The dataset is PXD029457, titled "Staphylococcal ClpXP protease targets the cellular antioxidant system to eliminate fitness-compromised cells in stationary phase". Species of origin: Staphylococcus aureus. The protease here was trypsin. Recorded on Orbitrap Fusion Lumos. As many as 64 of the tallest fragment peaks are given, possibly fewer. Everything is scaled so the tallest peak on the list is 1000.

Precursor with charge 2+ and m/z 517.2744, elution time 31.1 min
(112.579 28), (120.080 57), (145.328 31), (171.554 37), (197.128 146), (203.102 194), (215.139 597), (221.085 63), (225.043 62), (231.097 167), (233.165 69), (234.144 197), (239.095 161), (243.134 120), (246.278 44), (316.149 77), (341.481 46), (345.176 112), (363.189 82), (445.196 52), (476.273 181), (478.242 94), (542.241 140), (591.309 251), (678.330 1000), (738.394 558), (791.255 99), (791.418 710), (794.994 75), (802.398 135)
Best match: EIISDIESK
Chance of being right: 99%
Lower-ranked matches: none
Modifications: none | Molecular formula: C44H76N10O18 | Monoisotopic mass: 1032.5339 Da | Precursor error: +0.3 ppm | Matched intensity: 56% | Backbone bonds with an ion: 5 of 8 | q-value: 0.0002 | Precursor neutral mass: 1032.534 Da | Residues whose order the peaks leave open: E1-I2, S4-D5, S8-K9
Peak labels:
215.14,a2
234.14,y2
243.13,b2
316.15,int(ISD)
345.18,y3-H2O
363.19,y3
445.20,int(SDIE)
476.27,y4
678.33,y6
791.42,y7